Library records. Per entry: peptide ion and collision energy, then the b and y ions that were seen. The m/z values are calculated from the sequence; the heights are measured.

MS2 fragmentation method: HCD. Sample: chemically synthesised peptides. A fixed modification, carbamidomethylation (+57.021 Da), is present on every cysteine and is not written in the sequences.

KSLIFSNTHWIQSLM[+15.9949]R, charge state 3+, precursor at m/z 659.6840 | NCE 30
175.119 16 y1
216.134 16 b2
322.154 2 y2
329.218 14 b3
435.238 5 y3
442.302 14 b4
475.250 5 y7++
514.780 41 b9++
522.270 27 y4
543.779 18 y8++
589.371 2 b5
607.819 43 b10++
650.329 61 y5
651.325 30 y10++
664.362 20 b11++
694.841 30 y11++
728.391 9 b12++
763.413 80 y6
768.375 100 y12++
790.446 2 b7
824.917 55 y13++
881.459 55 y14++
891.493 30 b8
924.975 98 y15++
949.492 57 y7
1028.552 27 b9
1086.551 16 y8
1187.599 5 y9
1388.674 2 y11

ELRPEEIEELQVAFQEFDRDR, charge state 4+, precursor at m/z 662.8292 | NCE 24
175.119 3 y1
243.134 5 b2
377.690 3 b6++
399.235 3 b3
434.232 5 b7++
446.247 3 y3
470.897 5 y11+++
483.225 4 y7++
498.753 13 b8++
508.592 6 y12+++
556.760 19 y8++
563.275 25 b9++
592.278 68 y9++
594.620 1 y14+++
619.817 15 b10++
625.330 2 b5
632.315 2 y15+++
641.812 76 y10++
675.329 2 y16+++
683.846 9 b11++
705.842 100 y11++
733.380 5 b12++
750.694 1 y18+++
754.373 29 b6
762.384 39 y12++
802.728 2 y19+++
826.905 39 y13++
840.422 1 y20+++
867.457 15 b7
891.426 29 y14++
947.968 2 y15++
996.500 11 b8
1125.542 19 b9
1238.626 4 b10

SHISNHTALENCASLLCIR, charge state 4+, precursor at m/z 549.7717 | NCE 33
175.119 14 y1
225.098 46 b2
281.163 4 y4++
288.203 9 y2
338.182 15 b3
338.662 4 b6++
389.186 11 b7++
402.195 5 b11+++
424.704 31 b8++
448.234 48 y3
455.539 3 b12+++
481.246 40 b9++
539.257 3 b5
545.767 49 b10++
553.276 1 y14+++
561.318 80 y4
602.789 34 b11++
674.402 36 y5
676.316 3 b6
682.804 12 b12++
718.323 3 b13++
761.434 100 y6
777.364 3 b7
832.471 14 y7
848.401 7 b8
961.485 7 b9
1090.528 5 b10
1204.571 4 b11

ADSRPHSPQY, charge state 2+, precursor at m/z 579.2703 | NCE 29
182.081 16 y1
310.140 8 y2
376.178 8 b7++
407.193 74 y3
424.704 8 b8++
430.204 15 b4
486.238 61 y8++
488.733 100 b9++
494.225 17 y4
664.316 34 b6
751.348 66 b7

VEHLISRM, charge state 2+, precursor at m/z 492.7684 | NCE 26
150.058 9 y1
229.118 23 b2
366.177 23 b3
378.713 100 y6++
393.191 10 y3
418.243 9 b7++
443.234 19 y7++
479.261 12 b4
506.276 30 y4
592.345 4 b5
619.360 31 y5
756.419 19 y6

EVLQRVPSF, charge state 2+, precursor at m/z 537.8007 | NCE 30
166.086 32 y1
229.118 41 b2
253.118 12 y2
313.685 3 b5++
342.202 3 b3
350.171 75 y3
363.219 2 b6++
423.745 26 y7++
449.239 10 y4
605.341 46 y5
626.362 18 b5
725.430 47 b6
733.399 65 y6
846.483 100 y7
909.515 7 b8

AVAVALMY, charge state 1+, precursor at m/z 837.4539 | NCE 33
171.113 31 b2
182.081 3 y1
242.150 100 b3
313.122 24 y2
341.218 44 b4
412.255 57 b5
426.206 2 y3
525.340 21 b6
656.380 3 b7

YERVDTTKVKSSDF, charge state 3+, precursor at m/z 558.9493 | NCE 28
166.086 67 y1
281.113 17 y2
405.721 17 y7++
506.769 83 y9++
583.272 17 y5
663.310 67 b5
682.341 50 y6
697.867 17 b12++
755.381 100 b13++
756.389 17 y13++
810.436 17 y7
865.405 33 b7

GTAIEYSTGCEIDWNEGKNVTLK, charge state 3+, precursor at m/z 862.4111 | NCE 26
147.113 2 y1
159.076 3 b2
230.114 10 b3
260.197 3 y2
343.198 15 b4
361.245 5 y3
460.313 2 y4
472.240 9 b5
574.356 5 y5
594.822 4 y10++
635.304 6 b6
652.336 3 y11++
708.878 2 y12++
722.336 3 b7
759.472 5 y7
773.399 3 y13++
881.925 30 y15++
932.449 34 y16++
975.965 74 y17++
1002.558 5 y9
1057.497 100 y18++
1112.994 19 b20++
1122.018 90 y19++
1178.560 18 y20++
1188.637 9 y10
1214.078 7 y21++
1303.664 9 y11
1416.748 2 y12